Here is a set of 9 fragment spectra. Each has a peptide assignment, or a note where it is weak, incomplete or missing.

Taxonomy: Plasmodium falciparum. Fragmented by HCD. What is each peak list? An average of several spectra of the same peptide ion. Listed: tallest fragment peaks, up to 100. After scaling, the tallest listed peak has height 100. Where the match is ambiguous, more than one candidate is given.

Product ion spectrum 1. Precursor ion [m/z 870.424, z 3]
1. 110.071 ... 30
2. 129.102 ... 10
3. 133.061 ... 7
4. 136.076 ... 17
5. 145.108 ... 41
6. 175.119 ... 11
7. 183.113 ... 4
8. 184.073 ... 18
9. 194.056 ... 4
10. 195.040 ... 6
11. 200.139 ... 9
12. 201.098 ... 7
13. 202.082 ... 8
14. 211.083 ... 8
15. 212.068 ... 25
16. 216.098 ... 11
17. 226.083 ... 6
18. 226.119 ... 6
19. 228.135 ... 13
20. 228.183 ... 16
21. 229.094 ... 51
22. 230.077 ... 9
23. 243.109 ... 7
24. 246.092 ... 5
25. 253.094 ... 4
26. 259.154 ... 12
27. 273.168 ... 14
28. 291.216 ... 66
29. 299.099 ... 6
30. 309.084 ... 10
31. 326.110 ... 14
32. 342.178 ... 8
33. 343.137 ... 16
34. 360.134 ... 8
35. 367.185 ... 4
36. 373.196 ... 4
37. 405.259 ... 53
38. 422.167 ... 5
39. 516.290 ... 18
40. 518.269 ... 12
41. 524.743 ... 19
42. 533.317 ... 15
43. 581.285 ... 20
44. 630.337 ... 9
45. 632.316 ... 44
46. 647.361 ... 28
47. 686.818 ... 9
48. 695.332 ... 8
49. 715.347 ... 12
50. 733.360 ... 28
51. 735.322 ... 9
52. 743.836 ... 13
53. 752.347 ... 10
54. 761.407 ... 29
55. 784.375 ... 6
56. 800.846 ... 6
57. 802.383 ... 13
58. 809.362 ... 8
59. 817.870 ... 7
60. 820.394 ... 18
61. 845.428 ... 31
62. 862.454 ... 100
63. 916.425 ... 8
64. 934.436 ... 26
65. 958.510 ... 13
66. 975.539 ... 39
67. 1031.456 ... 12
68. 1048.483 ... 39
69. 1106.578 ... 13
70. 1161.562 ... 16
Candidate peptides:
1. [iTRAQ4plex]-QGSTNTSNNLNNNMITNNQNK[iTRAQ4plex] (prob. 0.99)
Peak labels:
ion	m/z
intact tag	145.11
int(SN-H2O)	184.07
int(NL-CO)	200.14
int(NN-CO)	201.10
int(SN)	202.08
int(TN)	216.10
int(NL)	228.14
int(NN)	229.09
int(NQ)	243.11
int(NM)	246.09
b1+	273.17
y1+	291.22
int(NNL)	342.18
int(NNN)	343.14
int(NNM)	360.13
y2+	405.26
y3-NH3+	516.29
b4+	518.27
y3+	533.32
y4-NH3+	630.34
b5+	632.32
y4+	647.36
b6-H2O+	715.35
b6+	733.36
y5+	761.41
b7-H2O+	802.38
b7+	820.39
y6-NH3+	845.43
y6+	862.45
b8-H2O+	916.43
b8+	934.44
y7-NH3+	958.51
y7+	975.54
b9-NH3+	1031.46
b9+	1048.48
y8+	1106.58
b10+	1161.56

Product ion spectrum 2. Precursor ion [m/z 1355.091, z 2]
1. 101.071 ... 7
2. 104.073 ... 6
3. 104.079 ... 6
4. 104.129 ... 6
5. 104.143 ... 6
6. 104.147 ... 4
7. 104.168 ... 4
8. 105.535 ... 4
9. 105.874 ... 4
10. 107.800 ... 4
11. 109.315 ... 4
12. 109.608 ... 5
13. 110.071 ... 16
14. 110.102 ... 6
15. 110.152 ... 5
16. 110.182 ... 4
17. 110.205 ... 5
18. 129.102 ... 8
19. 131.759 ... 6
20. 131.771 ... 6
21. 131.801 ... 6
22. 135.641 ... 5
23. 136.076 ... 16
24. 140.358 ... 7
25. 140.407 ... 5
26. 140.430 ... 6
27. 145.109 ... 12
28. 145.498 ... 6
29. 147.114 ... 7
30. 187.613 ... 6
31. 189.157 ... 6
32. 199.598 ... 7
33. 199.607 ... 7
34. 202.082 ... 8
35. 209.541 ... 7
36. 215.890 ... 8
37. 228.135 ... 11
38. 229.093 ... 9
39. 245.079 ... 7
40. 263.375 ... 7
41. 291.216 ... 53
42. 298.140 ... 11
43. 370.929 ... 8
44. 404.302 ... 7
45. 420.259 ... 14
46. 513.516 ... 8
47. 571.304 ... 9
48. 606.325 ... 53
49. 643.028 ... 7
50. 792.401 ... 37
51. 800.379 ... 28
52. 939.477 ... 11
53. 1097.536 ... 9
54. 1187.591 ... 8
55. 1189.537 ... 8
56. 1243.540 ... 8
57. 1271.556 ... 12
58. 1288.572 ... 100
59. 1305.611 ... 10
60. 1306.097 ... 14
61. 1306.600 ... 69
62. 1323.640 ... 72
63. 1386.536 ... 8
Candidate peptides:
1. [iTRAQ4plex]-SNS[Phospho]RNDEMLDPEASFWGEEK[iTRAQ4plex] (prob. 0.55)
2. [iTRAQ4plex]-S[Phospho]NSRNDEMLDPEASFWGEEK[iTRAQ4plex] (prob. 0.45)
Peak labels (top candidate):
ion	m/z
intact tag	145.11
int(DE)	245.08
y1+	291.22
int(PEA)	298.14
y2+	420.26
b4-H3PO4+	571.30
y4+	606.33
y5+	792.40
b6-H3PO4+	800.38
y6+	939.48
y8+	1097.54
b10-H3PO4+	1288.57
y10-H2O+	1305.61
prec-H3PO4++	1306.10
y10-NH3+	1306.60
y10+	1323.64
b10+	1386.54

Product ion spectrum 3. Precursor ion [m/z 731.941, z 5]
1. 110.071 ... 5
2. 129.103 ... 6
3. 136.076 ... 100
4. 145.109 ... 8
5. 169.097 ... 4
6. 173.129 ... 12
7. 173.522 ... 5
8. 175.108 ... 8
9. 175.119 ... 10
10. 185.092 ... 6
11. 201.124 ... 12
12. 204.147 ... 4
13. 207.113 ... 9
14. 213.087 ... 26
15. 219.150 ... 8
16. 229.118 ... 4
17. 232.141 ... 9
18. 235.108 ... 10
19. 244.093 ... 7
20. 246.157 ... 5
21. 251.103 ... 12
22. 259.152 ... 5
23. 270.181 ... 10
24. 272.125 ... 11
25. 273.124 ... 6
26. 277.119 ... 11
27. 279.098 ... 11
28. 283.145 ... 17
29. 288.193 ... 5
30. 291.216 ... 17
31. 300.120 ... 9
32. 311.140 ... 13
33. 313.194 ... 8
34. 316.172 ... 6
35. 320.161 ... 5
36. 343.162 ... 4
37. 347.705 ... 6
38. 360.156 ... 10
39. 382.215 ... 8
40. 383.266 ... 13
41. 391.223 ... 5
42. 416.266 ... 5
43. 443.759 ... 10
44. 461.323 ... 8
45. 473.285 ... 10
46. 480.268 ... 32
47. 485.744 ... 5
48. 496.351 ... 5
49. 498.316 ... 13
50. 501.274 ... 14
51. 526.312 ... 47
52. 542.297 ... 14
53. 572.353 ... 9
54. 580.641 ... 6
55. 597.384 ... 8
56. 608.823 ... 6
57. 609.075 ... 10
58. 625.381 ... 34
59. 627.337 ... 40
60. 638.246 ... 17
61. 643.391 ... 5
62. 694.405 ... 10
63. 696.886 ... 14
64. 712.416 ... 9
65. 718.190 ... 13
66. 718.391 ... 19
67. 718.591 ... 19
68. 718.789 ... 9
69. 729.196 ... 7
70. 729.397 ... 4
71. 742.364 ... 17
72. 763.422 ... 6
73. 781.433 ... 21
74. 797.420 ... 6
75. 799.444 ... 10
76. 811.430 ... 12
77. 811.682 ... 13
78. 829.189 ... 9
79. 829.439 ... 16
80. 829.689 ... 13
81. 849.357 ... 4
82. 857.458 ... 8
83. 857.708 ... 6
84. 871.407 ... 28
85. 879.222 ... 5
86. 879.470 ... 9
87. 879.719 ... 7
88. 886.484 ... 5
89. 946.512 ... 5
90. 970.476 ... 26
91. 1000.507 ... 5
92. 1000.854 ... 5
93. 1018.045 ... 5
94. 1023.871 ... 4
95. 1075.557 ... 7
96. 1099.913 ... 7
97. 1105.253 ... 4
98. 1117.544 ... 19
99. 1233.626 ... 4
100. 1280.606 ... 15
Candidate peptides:
1. [iTRAQ4plex]-NGPIVSSFEASPDFYDYADGVYFVEDFPHAR (prob. 0.99)
Protein's organism: Plasmodium falciparum
Peak labels:
ion	m/z
imm. H	110.07
imm. Y	136.08
intact tag	145.11
y1+	175.12
int(SP)	185.09
int(VE-CO)	201.12
int(SF-CO)	207.11
int(PD)	213.09
int(VE)	229.12
int(SF)	235.11
int(ADG)	244.09
y2+	246.16
int(YD-CO)	251.10
b1+	259.15
int(DGV)	272.13
int(FE)	277.12
int(YD)	279.10
int(FY-CO)	283.15
int(SPD)	300.12
int(FY)	311.14
b2+	316.17
int(GVY)	320.16
int(ADGV)	343.16
int(PDF)	360.16
y4+	480.27
y8++	485.74
a4+	498.32
b4+	526.31
a5+	597.38
b5+	625.38
y5+	627.34
int(PDFYD)	638.25
b6-H2O+	694.41
b6+	712.42
y6+	742.36
b7-H2O+	781.43
b7+	799.44
y7+	871.41
b8+	946.51
y8+	970.48
b9+	1075.56
y9+	1117.54
b11+	1233.63
y10+	1280.61

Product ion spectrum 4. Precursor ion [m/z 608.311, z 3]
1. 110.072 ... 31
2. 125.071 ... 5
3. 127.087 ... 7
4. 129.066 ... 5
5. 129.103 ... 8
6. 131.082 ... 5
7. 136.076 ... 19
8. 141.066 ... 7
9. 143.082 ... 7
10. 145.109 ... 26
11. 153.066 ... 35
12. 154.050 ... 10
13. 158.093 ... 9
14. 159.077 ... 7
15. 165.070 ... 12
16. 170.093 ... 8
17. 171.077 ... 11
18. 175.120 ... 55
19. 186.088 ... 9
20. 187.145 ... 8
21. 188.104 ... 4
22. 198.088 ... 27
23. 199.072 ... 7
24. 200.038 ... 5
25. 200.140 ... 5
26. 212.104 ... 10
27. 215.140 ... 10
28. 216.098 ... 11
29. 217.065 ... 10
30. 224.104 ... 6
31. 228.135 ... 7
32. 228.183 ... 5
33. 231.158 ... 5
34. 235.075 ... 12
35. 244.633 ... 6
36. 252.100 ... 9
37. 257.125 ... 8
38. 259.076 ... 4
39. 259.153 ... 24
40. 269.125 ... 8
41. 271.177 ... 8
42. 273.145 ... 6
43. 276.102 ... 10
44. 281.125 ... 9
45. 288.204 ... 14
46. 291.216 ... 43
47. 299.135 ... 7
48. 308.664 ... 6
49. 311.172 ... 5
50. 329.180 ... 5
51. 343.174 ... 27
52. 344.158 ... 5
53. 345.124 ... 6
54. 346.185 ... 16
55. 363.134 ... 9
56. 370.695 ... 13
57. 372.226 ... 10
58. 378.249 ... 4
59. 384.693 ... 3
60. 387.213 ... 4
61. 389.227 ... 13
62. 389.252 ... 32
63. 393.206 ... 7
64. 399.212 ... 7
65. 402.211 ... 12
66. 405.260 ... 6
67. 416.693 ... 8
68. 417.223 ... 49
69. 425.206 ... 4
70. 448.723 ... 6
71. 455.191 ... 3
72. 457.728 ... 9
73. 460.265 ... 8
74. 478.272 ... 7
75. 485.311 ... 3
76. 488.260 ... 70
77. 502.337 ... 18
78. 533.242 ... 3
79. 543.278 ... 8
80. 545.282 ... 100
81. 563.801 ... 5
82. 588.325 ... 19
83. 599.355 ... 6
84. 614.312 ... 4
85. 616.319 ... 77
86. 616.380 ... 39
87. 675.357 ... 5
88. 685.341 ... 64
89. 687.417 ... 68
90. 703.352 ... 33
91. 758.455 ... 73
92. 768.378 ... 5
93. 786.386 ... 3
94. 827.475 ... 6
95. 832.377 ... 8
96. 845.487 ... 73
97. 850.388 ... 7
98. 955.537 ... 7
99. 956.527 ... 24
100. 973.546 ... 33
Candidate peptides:
1. [iTRAQ4plex]-NSAAGASM[Oxidation]QSAANITLR (prob. 0.99)
Peak labels:
ion	m/z
int(AG)	129.07
int(SA-CO)	131.08
int(SA-H2O)	141.07
int(AA)	143.08
intact tag	145.11
y1-NH3+	158.09
int(SA)	159.08
y1+	175.12
int(AN)	186.09
int(IT-CO)	187.15
int(QS-CO)	188.10
int(QS-H2O)	198.09
int(NI-CO)	200.14
int(IT)	215.14
int(QS)	216.10
int(SM[Oxidation]-H2O)	217.07
int(NI)	228.14
a1+	231.16
int(SM[Oxidation])	235.08
int(AAN)	257.13
b1+	259.15
y2-NH3+	271.18
int(M[Oxidation]Q)	276.10
y2+	288.20
int(NIT-H2O)	311.17
int(NIT)	329.18
int(SAAN)	344.16
int(SM[Oxidation]Q-H2O)	345.12
b2+	346.19
int(SM[Oxidation]Q)	363.13
y3-NH3+	372.23
a3+	389.23
y3+	389.25
b3-H2O+	399.21
b3+	417.22
a4+	460.27
y9-H2O++	478.27
y4-NH3+	485.31
b4+	488.26
y4+	502.34
b5+	545.28
a6+	588.33
y5-NH3+	599.36
b6+	616.32
y5+	616.38
a7+	675.36
b7-H2O+	685.34
y6+	687.42
b7+	703.35
y7+	758.46
b8-CH4SO+	786.39
y8-H2O+	827.48
b8-H2O+	832.38
y8+	845.49
b8+	850.39
y9-H2O+	955.54
y9-NH3+	956.53
y9+	973.55

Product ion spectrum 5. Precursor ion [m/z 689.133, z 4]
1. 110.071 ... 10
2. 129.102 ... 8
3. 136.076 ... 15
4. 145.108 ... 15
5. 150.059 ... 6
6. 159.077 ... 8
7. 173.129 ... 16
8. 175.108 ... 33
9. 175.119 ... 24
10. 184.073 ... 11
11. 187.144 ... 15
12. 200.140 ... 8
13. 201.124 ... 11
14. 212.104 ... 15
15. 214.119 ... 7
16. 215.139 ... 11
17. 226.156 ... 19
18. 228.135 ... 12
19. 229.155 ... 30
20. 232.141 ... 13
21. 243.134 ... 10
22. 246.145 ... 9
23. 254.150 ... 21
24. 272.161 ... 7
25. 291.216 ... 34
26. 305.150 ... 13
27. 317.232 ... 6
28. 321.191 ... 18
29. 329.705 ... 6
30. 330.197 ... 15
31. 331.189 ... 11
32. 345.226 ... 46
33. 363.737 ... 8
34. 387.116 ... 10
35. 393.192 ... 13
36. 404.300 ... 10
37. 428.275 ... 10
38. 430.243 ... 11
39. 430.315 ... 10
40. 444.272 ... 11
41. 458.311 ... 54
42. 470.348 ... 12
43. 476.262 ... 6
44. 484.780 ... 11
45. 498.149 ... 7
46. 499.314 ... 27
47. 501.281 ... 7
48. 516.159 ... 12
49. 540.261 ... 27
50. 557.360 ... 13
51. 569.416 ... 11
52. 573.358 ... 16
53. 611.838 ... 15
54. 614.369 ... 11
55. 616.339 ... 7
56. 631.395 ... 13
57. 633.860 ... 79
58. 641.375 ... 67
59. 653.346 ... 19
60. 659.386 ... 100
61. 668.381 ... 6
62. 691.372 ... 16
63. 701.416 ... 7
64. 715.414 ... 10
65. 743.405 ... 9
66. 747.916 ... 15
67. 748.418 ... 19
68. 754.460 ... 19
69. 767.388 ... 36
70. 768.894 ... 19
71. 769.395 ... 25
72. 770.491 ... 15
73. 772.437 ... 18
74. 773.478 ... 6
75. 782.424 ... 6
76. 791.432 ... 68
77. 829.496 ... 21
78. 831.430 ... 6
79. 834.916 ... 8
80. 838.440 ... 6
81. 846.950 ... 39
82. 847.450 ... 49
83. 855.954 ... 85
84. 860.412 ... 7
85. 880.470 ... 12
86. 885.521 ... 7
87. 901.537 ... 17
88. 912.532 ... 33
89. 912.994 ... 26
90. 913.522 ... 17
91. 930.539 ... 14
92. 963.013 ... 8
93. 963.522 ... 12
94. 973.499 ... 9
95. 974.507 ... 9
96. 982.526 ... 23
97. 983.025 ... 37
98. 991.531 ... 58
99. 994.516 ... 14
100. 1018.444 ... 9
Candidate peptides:
1. [iTRAQ4plex]-SIINSIGTIESLDK[iTRAQ4plex]NINLFSMR (prob. 0.99)
Peak labels:
ion	m/z
intact tag	145.11
int(GT)	159.08
int(SI-CO)	173.13
y1+	175.12
int(TI-CO)	187.14
int(IN-CO)	200.14
int(SI)	201.12
int(TI)	215.14
int(IN)	228.14
b1+	232.14
int(IE)	243.13
int(IGT-H2O)	254.15
int(IGT)	272.16
a2+	317.23
b2+	345.23
y3+	393.19
a3+	430.32
b3+	458.31
y4+	540.26
int(K[iTRAQ4plex]NIN)	614.37
a5+	631.40
y9++	633.86
b5-H2O+	641.38
y5+	653.35
b5+	659.39
y10++	691.37
y11++	747.92
y11++ M+1	748.42
b6-H2O+	754.46
y6+	767.39
y12-H2O++	782.42
y12++	791.43
b7+	829.50
y13-H2O++	846.95
y13-H2O++ M+1	847.45
y13++	855.95
y7+	880.47
b8-H2O+	912.53
b8-H2O+ M+1	913.52
b8+	930.54
y15++	963.01
y15++ M+1	963.52
y16-H2O++	982.53
y16-NH3++	983.03
y16++	991.53
y8+	994.52

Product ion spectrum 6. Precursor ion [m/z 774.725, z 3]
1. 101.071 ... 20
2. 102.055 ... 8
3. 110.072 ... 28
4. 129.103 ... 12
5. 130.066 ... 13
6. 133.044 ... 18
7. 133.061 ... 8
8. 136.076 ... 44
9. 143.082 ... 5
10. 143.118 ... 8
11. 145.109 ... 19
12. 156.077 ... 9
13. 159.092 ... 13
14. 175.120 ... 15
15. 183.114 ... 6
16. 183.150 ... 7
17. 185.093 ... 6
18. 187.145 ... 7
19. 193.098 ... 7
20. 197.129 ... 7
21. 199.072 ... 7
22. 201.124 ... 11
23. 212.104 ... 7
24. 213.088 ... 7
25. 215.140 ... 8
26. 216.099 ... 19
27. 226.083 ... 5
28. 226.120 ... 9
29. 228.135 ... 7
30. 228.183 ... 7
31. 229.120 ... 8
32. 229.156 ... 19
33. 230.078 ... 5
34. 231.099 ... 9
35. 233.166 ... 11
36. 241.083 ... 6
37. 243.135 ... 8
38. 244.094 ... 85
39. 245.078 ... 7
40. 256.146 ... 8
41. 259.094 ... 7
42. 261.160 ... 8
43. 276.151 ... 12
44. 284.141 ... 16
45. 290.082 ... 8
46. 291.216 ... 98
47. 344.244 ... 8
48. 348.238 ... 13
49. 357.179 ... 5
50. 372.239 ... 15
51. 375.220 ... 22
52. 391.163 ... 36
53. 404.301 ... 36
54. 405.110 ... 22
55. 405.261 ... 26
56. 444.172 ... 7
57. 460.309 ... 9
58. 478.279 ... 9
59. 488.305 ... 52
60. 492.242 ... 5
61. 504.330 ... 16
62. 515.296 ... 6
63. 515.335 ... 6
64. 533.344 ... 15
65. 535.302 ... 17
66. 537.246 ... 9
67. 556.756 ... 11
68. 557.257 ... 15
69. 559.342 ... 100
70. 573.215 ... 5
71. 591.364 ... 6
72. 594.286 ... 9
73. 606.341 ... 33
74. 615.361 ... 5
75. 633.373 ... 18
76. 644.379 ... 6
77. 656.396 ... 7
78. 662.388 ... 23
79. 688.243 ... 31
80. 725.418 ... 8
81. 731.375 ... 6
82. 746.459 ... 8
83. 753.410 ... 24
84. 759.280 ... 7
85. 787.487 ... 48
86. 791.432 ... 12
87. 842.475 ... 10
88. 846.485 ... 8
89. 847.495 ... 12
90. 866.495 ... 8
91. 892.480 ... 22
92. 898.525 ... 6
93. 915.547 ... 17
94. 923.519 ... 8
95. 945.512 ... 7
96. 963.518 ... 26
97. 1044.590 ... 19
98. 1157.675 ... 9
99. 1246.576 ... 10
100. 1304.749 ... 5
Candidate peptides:
1. [iTRAQ4plex]-MVLAPWC[Carbamidomethyl]EDIATEEEIK[iTRAQ4plex] (prob. 0.99)
Protein's organism: Plasmodium falciparum
Peak labels:
ion	m/z
imm. E	102.06
imm. C(cam)	133.04
intact tag	145.11
imm. W	159.09
b1+	276.15
y1+	291.22
b2+	375.22
y2+	404.30
int(C[Carbamidomethyl]ED)	405.11
int(PWC[Carbamidomethyl])	444.17
a3+	460.31
b3+	488.31
y3-H2O+	515.34
y3+	533.34
b4+	559.34
int(PWC[Carbamidomethyl]E)	573.22
y4-H2O+	644.38
b5+	656.40
y4+	662.39
int(PWC[Carbamidomethyl]ED)	688.24
y5+	791.43
b6+	842.48
y6+	892.48
y7-H2O+	945.51
y7+	963.52
b9+	1246.58

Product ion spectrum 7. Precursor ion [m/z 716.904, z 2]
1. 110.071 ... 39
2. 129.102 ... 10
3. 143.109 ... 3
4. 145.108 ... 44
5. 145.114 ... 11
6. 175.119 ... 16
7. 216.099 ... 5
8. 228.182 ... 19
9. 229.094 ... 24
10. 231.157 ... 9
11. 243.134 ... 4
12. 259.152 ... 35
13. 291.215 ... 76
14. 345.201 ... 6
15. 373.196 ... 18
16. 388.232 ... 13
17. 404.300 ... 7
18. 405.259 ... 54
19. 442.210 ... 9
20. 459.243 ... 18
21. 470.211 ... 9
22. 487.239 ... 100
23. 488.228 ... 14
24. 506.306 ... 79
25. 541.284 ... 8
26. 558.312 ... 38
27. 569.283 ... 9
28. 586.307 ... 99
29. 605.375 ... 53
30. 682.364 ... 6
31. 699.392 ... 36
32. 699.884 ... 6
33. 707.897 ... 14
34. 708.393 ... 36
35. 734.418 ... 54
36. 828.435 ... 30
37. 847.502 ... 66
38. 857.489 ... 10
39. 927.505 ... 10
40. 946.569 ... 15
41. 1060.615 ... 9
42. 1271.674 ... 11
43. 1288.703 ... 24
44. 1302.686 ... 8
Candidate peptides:
1. [iTRAQ4plex]-NNNVIEVTNK[iTRAQ4plex] (prob. 0.99)
Peak labels:
ion	m/z
intact tag	145.11
int(TN)	216.10
int(NN)	229.09
a1+	231.16
int(IE)	243.13
b1+	259.15
y1+	291.22
a2+	345.20
b2+	373.20
y2-NH3+	388.23
y2+	405.26
a3+	459.24
b3-NH3+	470.21
b3+	487.24
y3+	506.31
a4+	558.31
b4-NH3+	569.28
b4+	586.31
y4+	605.38
b5-NH3+	682.36
b5+	699.39
prec-H2O++	707.90
prec-NH3++	708.39
y5+	734.42
b6+	828.44
y6+	847.50
b7+	927.51
y7+	946.57
y8+	1060.62

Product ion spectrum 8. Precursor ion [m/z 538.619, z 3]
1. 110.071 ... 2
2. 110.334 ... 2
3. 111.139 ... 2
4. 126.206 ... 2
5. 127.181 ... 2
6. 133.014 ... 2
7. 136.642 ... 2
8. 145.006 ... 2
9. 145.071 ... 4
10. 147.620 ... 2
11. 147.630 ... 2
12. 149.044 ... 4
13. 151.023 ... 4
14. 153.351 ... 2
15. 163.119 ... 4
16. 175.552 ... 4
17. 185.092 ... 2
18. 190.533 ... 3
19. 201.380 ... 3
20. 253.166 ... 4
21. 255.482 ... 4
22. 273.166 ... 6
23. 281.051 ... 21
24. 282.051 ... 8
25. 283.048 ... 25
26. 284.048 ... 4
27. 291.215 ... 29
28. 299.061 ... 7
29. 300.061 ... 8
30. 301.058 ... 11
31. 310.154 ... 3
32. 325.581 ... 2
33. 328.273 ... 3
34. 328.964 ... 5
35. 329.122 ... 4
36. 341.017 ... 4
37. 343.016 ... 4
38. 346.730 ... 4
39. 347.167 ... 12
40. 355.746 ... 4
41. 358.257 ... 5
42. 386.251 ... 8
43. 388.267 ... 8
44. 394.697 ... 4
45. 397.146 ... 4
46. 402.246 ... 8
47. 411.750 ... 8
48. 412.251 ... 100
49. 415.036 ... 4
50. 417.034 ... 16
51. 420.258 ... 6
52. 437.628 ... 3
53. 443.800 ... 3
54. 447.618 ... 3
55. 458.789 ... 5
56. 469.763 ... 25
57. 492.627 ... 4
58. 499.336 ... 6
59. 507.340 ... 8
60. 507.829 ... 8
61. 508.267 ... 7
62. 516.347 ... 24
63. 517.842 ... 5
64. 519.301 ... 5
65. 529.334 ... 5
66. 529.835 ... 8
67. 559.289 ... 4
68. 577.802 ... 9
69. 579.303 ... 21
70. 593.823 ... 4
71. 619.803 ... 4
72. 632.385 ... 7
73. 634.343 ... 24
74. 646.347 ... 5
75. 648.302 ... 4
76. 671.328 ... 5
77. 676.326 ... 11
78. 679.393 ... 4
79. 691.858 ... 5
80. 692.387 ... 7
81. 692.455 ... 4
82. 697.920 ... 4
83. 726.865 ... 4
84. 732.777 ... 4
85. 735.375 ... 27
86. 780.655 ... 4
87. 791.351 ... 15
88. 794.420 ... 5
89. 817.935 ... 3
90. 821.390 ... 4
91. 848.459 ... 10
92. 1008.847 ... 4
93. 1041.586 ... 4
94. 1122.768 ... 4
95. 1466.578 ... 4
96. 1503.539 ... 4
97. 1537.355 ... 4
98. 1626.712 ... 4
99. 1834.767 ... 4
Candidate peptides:
1. [iTRAQ4plex]-SDLTDDMK[iTRAQ4plex]EK[iTRAQ4plex] (prob. 0.99)
Peak labels:
ion	m/z
y1+	291.22
y3++	346.73
b2+	347.17
y2-H2O+	402.25
y4++	412.25
y2+	420.26
y5++	469.76
y7++	577.80
y8++	634.34
b5+	676.33
y9++	691.86
y3+	692.46
b6+	791.35

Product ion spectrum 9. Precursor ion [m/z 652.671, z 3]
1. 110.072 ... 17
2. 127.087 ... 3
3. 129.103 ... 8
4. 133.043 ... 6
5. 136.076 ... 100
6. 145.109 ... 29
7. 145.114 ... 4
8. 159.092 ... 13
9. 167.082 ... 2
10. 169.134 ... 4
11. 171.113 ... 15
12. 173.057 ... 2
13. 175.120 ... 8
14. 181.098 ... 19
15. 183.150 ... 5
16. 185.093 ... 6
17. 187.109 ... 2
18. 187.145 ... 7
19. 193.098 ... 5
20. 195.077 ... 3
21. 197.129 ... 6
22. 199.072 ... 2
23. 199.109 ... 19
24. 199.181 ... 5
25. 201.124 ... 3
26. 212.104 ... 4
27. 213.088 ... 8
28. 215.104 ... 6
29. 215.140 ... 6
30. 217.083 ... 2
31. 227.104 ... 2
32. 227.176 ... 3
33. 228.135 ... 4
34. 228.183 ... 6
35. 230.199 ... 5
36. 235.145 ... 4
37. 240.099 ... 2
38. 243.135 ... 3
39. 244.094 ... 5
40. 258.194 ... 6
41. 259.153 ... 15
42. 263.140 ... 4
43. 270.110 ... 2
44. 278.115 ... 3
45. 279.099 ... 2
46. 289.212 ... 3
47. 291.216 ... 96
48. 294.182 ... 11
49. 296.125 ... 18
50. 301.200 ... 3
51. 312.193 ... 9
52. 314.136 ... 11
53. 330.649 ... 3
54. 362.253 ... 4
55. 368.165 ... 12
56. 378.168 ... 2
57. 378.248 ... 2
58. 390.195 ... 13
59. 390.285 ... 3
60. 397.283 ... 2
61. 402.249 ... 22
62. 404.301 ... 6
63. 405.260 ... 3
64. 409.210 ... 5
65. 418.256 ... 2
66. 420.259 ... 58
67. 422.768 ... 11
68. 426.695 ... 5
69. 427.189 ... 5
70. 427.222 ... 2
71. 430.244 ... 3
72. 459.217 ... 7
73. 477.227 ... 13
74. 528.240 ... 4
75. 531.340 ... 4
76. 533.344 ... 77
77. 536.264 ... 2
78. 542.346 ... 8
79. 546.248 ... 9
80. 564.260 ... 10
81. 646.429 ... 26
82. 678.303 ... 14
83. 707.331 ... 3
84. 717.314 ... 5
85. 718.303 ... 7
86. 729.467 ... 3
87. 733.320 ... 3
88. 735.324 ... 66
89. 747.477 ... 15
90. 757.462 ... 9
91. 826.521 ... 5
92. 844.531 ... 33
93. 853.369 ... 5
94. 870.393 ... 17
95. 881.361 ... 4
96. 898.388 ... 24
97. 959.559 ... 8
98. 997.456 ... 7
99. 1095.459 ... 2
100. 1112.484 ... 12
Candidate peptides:
1. [iTRAQ4plex]-NMSSNGYVDPTIIEK[iTRAQ4plex] (prob. 0.99)
Peak labels:
ion	m/z
imm. Y	136.08
intact tag	145.11
int(PT-CO)	171.11
int(PT-H2O)	181.10
int(DP-CO)	185.09
int(VD-CO)	187.11
int(TI-CO)	187.15
int(TI-H2O)	197.13
int(PT)	199.11
int(II-CO)	199.18
int(DP)	213.09
int(VD)	215.10
int(TI)	215.14
int(II)	227.18
int(YV-CO)	235.15
int(IE)	243.14
b1+	259.15
int(YV)	263.14
y1+	291.22
int(PTI-H2O)	294.18
int(DPT-H2O)	296.13
int(PTI)	312.19
int(DPT)	314.14
int(YVD)	378.17
b2+	390.20
y2-H2O+	402.25
y2+	420.26
y6++	422.77
int(DPTI)	427.22
b3-H2O+	459.22
b3+	477.23
y3+	533.34
a4+	536.26
b4-H2O+	546.25
b4+	564.26
y4+	646.43
b5+	678.30
a6+	707.33
b6-H2O+	717.31
b6-NH3+	718.30
y5-H2O+	729.47
b6+	735.32
y5+	747.48
y6-H2O+	826.52
y6+	844.53
a7+	870.39
b7-NH3+	881.36
b7+	898.39
y7+	959.56
b8+	997.46
b9-NH3+	1095.46
b9+	1112.48